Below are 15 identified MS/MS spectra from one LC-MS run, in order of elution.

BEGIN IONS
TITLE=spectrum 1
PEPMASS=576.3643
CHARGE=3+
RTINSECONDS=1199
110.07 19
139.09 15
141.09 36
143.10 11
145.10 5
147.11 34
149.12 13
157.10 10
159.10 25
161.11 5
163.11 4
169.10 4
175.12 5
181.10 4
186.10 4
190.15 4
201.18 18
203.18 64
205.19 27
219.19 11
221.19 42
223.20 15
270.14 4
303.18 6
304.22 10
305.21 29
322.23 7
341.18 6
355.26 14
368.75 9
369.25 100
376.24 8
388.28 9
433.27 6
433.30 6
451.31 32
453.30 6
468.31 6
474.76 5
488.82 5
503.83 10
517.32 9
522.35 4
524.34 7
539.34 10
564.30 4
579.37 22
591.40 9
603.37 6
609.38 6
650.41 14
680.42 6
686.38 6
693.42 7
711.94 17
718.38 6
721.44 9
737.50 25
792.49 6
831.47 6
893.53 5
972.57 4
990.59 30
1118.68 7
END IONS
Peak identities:
* 369.25 = b1++
* 433.30 = y1-H2O+
* 451.31 = y1+
* 453.30 = b3++
* 488.82 = b4++
* 524.34 = b5++
* 579.37 = b7-H2O++
* 609.38 = y3+
* 680.42 = y4+
* 737.50 = b1+
* 893.53 = y7+
* 972.57 = y8-H2O+
* 990.59 = y8+
Best candidate: (itraq8)-K(itraq8)PAAAAGTK(itraq8), 99%

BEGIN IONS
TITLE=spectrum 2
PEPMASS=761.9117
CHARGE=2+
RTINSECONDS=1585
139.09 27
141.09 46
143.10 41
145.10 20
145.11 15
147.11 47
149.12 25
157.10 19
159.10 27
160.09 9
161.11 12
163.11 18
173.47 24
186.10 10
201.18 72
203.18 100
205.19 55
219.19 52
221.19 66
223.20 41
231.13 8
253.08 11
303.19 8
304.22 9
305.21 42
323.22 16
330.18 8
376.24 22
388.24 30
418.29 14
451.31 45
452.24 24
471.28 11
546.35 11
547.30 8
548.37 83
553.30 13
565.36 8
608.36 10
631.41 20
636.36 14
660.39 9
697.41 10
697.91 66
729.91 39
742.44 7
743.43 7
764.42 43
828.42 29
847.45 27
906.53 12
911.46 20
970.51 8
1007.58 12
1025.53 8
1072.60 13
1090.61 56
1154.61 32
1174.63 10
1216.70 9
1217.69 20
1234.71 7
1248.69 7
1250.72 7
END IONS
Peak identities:
* 305.21 = whole tag
* 451.31 = y1+
* 452.24 = b1+
* 548.37 = y2+
* 553.30 = b2+
* 631.41 = y3-CH4SO+
* 636.36 = b3-CH4SO+
* 729.91 = parent-CH4SO++
* 764.42 = b4-CH4SO+
* 828.42 = b4+
* 906.53 = y5-CH4SO+
* 1007.58 = y6-CH4SO+
Best candidate: (itraq8)-M(ox)TFQM(ox)PK(itraq8), 90%

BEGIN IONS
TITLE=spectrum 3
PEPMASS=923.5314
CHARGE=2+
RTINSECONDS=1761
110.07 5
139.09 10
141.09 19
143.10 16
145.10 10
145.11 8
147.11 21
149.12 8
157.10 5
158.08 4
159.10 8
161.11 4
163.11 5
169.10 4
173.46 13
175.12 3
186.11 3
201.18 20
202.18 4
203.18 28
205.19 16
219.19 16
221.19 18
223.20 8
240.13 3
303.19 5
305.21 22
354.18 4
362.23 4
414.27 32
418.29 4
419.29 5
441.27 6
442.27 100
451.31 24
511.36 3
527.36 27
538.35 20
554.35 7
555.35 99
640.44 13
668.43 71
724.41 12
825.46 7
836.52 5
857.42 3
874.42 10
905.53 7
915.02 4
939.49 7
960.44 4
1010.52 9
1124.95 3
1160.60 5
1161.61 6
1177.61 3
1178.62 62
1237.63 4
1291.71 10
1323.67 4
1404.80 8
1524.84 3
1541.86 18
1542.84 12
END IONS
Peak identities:
* 110.07 = H immonium
* 169.10 = int. PA
* 240.13 = int. PAA
* 305.21 = whole tag
* 414.27 = a1+
* 442.27 = b1+
* 451.31 = y1+
* 527.36 = a2+
* 538.35 = y2+
* 555.35 = b2+
* 640.44 = a3+
* 668.43 = b3+
* 724.41 = y4+
* 825.46 = y5+
* 836.52 = b5+
* 915.02 = parent-NH3++
* 939.49 = y6+
* 1010.52 = y7+
* 1160.60 = y9-H2O+
* 1178.62 = y9+
* 1291.71 = y10+
* 1404.80 = y11+
Best candidate: (itraq8)-HLIPAANTGESK(itraq8), 99%

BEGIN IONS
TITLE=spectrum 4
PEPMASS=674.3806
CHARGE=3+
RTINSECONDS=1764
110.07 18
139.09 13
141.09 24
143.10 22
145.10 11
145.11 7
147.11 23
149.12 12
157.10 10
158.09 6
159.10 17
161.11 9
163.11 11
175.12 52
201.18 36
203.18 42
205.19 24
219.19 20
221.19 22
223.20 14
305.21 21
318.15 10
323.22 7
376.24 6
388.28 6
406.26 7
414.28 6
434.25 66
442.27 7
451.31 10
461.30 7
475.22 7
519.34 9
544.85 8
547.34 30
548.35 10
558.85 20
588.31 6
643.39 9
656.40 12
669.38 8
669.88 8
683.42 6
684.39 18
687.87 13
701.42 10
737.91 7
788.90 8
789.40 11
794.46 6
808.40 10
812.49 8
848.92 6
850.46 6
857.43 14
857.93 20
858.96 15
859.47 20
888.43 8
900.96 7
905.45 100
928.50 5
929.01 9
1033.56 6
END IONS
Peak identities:
* 110.07 = H immonium
* 158.09 = y1-NH3+
* 175.12 = y1+
* 318.15 = int. PGY
* 406.26 = a1+
* 434.25 = b1+
* 475.22 = y4+
* 519.34 = a2+
* 547.34 = b2+
* 558.85 = b4++
* 588.31 = y5+
* 656.40 = a3+
* 669.38 = y9++
* 669.88 = y9++ 13C
* 684.39 = b3+
* 737.91 = y10++
* 794.46 = y11++
* 808.40 = y7+
* 888.43 = y8-NH3+
* 905.45 = y8+
Best candidate: (itraq8)-EIHK(itraq8)PGYLANDR, 99%

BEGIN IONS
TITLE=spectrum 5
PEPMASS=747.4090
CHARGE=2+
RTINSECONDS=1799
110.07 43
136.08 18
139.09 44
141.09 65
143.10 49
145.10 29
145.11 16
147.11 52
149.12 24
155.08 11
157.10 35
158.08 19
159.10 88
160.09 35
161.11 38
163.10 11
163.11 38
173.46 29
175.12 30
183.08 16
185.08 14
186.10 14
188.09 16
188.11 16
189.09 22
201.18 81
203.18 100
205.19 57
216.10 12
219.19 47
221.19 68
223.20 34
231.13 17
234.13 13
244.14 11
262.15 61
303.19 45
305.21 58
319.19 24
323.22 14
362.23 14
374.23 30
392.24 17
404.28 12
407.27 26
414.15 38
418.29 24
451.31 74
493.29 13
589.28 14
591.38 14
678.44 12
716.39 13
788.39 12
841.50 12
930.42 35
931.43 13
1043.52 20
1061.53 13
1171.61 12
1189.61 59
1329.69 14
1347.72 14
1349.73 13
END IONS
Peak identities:
* 136.08 = Y immonium
* 392.24 = b1+
* 451.31 = y1+
* 493.29 = b2+
* 678.44 = y4+
* 841.50 = y5+
* 930.42 = b6+
* 1043.52 = b7+
Best candidate: (itraq8)-STC(cam)YGGIK(itraq8), 90%

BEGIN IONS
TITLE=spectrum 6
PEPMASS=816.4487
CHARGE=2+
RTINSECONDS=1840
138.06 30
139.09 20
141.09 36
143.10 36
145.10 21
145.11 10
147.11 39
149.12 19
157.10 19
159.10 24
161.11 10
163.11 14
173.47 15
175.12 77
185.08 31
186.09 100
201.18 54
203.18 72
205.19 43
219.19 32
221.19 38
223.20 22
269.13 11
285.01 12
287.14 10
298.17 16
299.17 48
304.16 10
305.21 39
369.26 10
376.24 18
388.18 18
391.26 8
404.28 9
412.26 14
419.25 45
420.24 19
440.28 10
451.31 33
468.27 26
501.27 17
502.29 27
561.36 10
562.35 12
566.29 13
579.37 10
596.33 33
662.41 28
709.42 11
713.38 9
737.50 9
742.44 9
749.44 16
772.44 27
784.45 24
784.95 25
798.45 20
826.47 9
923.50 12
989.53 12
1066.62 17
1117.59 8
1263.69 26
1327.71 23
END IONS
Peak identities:
* 440.28 = a1+
* 451.31 = y1+
* 468.27 = b1+
* 596.33 = b2+
* 662.41 = y4+
* 709.42 = b3+
* 749.44 = y5+
* 923.50 = y7+
Best candidate: (itraq8)-YQISSSPGGK(itraq8), 90%

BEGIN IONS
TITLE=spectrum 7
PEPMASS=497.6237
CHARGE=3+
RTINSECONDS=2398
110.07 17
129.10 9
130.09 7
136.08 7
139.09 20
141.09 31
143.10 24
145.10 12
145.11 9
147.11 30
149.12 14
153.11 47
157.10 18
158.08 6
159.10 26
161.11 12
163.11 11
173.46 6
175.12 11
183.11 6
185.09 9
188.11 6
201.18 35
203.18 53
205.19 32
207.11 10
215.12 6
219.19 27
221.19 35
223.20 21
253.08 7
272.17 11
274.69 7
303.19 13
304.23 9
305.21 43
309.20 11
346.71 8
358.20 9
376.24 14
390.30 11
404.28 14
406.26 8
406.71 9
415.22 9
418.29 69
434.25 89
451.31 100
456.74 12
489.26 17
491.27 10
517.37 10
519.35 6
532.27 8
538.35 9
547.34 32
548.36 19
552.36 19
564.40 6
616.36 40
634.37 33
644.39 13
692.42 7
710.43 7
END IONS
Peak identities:
* 305.21 = whole tag
* 346.71 = y4-H2O++
* 406.26 = a1+
* 434.25 = b1+
* 451.31 = y1+
* 547.34 = b2+
* 552.36 = y2+
* 616.36 = b3-H2O+
* 634.37 = b3+
* 692.42 = y4-H2O+
* 710.43 = y4+
Best candidate: (itraq8)-EISFGTTK(itraq8), 99%

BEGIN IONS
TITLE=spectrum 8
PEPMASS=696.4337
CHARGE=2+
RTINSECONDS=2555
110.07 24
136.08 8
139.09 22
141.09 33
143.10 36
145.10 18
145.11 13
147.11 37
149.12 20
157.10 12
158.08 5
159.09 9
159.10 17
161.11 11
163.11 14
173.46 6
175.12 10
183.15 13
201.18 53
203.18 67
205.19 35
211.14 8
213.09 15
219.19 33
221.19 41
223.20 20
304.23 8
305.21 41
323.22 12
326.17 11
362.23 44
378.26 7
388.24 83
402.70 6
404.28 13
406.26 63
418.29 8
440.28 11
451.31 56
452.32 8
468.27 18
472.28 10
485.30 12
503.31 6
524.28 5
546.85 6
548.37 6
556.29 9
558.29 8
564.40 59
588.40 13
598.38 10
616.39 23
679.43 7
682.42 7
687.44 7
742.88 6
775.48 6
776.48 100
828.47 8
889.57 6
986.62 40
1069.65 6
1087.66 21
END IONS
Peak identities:
* 326.17 = int. IPD
* 378.26 = a1+
* 406.26 = b1+
* 451.31 = y1+
* 485.30 = b2-H2O+
* 503.31 = b2+
* 564.40 = y2+
* 588.40 = a3+
* 598.38 = b3-H2O+
* 616.39 = b3+
* 679.43 = y3+
* 687.44 = parent-H2O++
* 776.48 = y4+
* 828.47 = b5+
* 889.57 = y5+
* 986.62 = y6+
Best candidate: (itraq8)-TPIPDLK(itraq8), 99%

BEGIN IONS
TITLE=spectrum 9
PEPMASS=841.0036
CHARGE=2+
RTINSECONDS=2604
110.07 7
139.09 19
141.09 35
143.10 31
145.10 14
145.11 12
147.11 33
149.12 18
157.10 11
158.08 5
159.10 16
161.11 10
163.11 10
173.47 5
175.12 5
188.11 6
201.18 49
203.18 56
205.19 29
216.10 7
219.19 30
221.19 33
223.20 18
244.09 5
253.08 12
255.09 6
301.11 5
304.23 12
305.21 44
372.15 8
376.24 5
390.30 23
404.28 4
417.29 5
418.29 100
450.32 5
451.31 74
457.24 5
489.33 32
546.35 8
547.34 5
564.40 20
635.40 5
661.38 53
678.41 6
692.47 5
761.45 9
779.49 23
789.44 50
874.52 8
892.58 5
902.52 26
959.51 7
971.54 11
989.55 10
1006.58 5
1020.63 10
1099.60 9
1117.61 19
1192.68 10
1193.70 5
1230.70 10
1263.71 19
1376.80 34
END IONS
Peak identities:
* 216.10 = int. SQ
* 244.09 = int. DQ
* 301.11 = int. GDQ
* 372.15 = int. AGDQ
* 390.30 = a1+
* 418.29 = b1+
* 451.31 = y1+
* 457.24 = int. QISQ
* 489.33 = b2+
* 546.35 = b3+
* 564.40 = y2+
* 661.38 = b4+
* 761.45 = a5+
* 779.49 = y4+
* 789.44 = b5+
* 874.52 = a6+
* 892.58 = y5+
* 902.52 = b6+
* 971.54 = b7-H2O+
* 989.55 = b7+
* 1020.63 = y6+
* 1099.60 = b8-H2O+
* 1117.61 = b8+
* 1192.68 = y8+
* 1230.70 = b9+
* 1263.71 = y9+
Best candidate: (itraq8)-IAGDQISQIK(itraq8), 99%

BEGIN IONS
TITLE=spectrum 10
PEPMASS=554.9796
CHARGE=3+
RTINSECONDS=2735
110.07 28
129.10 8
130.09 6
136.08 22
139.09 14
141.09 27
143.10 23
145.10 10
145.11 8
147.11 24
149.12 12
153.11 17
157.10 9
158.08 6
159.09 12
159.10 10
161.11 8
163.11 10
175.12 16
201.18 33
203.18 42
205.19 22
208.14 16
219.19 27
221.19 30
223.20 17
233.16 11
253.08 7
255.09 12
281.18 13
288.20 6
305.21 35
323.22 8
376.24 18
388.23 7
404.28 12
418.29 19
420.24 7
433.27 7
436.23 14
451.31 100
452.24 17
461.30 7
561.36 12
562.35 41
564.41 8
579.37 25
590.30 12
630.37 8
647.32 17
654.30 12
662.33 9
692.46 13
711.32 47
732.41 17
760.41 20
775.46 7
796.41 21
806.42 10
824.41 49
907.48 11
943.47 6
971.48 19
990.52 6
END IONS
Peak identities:
* 451.31 = y1+
* 452.24 = b1+
* 561.36 = y2-H2O+
* 562.35 = y2-NH3+
* 579.37 = y2+
* 590.30 = b3-CH4SO+
* 647.32 = b4-CH4SO+
* 654.30 = b3+
* 692.46 = y3+
* 711.32 = b4+
* 760.41 = b5-CH4SO+
* 796.41 = a5+
* 824.41 = b5+
* 907.48 = b6-CH4SO+
* 971.48 = b6+
Best candidate: (itraq8)-M(ox)SDGLFLQK(itraq8), 99%

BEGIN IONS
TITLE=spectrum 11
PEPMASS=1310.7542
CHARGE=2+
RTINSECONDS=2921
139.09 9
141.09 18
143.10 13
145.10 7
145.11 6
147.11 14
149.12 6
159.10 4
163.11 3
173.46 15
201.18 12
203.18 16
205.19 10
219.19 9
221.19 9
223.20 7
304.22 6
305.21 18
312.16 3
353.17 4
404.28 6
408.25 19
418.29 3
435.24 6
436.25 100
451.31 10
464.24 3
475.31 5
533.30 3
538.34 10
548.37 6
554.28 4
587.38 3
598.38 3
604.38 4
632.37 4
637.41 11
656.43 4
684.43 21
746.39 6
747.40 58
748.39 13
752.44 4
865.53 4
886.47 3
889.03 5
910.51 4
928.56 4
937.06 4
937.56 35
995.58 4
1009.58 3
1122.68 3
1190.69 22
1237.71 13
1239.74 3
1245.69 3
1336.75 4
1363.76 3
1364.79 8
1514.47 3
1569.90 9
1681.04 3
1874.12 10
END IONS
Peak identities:
* 312.16 = int. PVD
* 408.25 = a1+
* 436.25 = b1+
* 451.31 = y1+
* 533.30 = b2+
* 538.34 = y2+
* 554.28 = int. PEVID
* 587.38 = int. PGK(itraq8)
* 604.38 = a3+
* 632.37 = b3+
* 637.41 = y3+
* 684.43 = int. PPGK(itraq8)
* 747.40 = b4+
* 752.44 = y4+
* 865.53 = y5+
* 889.03 = y11++
* 928.56 = y12-H2O++
* 937.56 = y12++
* 1190.69 = y8+
* 1874.12 = y12+
Best candidate: (itraq8)-MPVDPPGK(itraq8)PEVIDVSK(itraq8), 99%

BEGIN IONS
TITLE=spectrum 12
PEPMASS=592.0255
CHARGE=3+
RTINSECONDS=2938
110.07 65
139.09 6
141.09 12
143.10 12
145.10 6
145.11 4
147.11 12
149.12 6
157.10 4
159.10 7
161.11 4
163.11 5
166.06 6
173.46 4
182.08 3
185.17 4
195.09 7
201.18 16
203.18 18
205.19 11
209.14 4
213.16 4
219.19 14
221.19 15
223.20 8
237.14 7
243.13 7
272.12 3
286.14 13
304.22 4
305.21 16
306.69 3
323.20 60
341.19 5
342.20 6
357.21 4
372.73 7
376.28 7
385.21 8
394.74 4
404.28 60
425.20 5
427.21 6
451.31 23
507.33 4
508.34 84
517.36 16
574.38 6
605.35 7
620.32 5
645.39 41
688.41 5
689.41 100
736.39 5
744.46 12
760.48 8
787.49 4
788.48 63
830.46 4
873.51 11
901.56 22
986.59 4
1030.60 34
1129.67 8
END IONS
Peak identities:
* 110.07 = H immonium
* 195.09 = int. HG
* 209.14 = int. VH-CO
* 237.14 = int. VH
* 243.13 = int. IE
* 272.12 = int. GDV
* 286.14 = int. LGD
* 323.20 = y3++
* 372.73 = y4++
* 376.28 = a1+
* 404.28 = b1+
* 451.31 = y1+
* 508.34 = y2+
* 517.36 = b2+
* 574.38 = b3+
* 645.39 = y3+
* 689.41 = b4+
* 744.46 = y4+
* 760.48 = a5+
* 788.48 = b5+
* 873.51 = y5+
* 901.56 = b6+
* 986.59 = y6+
* 1030.60 = b7+
* 1129.67 = b8+
Best candidate: (itraq8)-VLGDVIEVHGK(itraq8), 99%

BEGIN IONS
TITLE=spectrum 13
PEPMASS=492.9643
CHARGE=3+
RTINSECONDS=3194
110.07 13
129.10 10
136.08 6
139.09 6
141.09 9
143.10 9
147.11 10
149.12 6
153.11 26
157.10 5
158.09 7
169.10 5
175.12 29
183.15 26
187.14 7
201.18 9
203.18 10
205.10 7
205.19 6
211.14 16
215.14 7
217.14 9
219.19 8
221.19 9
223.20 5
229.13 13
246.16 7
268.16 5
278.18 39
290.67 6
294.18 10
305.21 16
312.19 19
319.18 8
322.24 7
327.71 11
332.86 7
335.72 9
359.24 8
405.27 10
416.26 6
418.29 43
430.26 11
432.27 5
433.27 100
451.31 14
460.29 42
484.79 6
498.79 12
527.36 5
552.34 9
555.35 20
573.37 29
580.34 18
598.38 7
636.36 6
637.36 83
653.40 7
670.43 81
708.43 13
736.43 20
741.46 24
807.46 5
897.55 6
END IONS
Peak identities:
* 129.10 = int. GV-CO
* 157.10 = int. GV
* 158.09 = y1-NH3+
* 169.10 = int. AP
* 175.12 = y1+
* 183.15 = int. PL-CO
* 187.14 = int. LT-CO
* 205.10 = int. FG
* 211.14 = int. PL
* 215.14 = int. LT
* 229.13 = y2-NH3+
* 246.16 = y2+
* 268.16 = int. VAP
* 294.18 = int. PLT-H2O
* 312.19 = int. PLT
* 335.72 = y6++
* 359.24 = y3+
* 460.29 = y4+
* 552.34 = a2+
* 573.37 = y5+
* 580.34 = b2+
* 637.36 = b3+
* 653.40 = y6-NH3+
* 670.43 = y6+
* 708.43 = a4+
* 736.43 = b4+
* 741.46 = y7+
* 807.46 = b5+
* 897.55 = y9+
Best candidate: (itraq8)-QFGVAPLTIAR, 99%

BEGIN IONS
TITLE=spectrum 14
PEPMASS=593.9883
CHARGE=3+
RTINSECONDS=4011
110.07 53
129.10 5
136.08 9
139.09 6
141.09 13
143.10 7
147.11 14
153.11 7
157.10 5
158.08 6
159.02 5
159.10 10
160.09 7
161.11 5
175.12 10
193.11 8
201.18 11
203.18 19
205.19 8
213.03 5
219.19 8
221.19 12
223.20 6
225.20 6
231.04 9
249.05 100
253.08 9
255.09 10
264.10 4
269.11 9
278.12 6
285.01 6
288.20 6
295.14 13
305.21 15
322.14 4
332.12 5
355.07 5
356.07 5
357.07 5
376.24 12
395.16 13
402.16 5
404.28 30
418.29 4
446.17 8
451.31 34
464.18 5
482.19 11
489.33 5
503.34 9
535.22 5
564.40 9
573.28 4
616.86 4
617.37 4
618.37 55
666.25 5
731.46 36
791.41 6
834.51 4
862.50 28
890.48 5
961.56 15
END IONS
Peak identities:
* 175.12 = y1+
* 288.20 = y2+
* 305.21 = whole tag
* 489.33 = b2+
* 791.41 = y6+
* 862.50 = a6+
* 890.48 = b6+
Best candidate: (itraq8)-AISEQGVC(cam)TLEIR, 90%

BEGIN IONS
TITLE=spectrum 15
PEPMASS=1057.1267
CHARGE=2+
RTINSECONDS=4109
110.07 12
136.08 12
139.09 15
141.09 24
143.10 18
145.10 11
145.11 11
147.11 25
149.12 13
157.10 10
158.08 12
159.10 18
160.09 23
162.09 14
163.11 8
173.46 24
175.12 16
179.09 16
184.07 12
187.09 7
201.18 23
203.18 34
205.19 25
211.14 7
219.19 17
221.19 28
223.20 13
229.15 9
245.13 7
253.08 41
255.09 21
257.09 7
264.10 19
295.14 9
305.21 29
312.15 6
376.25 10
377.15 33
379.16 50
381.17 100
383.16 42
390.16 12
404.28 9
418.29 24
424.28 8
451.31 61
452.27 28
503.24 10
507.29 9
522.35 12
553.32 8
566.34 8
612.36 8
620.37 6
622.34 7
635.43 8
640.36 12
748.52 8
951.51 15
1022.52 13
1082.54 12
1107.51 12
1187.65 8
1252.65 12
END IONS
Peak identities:
* 451.31 = y1+
* 522.35 = y2+
* 553.32 = b2+
* 612.36 = a3+
* 622.34 = b3-H2O+
* 635.43 = y3+
* 640.36 = b3+
* 748.52 = y4+
* 951.51 = b6+
* 1082.54 = b7+
* 1252.65 = b9+
Best candidate: (itraq8)-FTSPVDMLGILLAK(itraq8), 99%

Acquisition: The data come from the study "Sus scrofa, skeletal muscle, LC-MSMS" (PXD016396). Source organism: Sus scrofa domesticus. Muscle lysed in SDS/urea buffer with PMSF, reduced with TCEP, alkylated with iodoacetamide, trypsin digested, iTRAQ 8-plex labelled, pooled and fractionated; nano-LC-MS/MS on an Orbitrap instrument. Peptides were produced with trypsin as the protease. Fragment spectra were generated by HCD and measured on Orbitrap Fusion.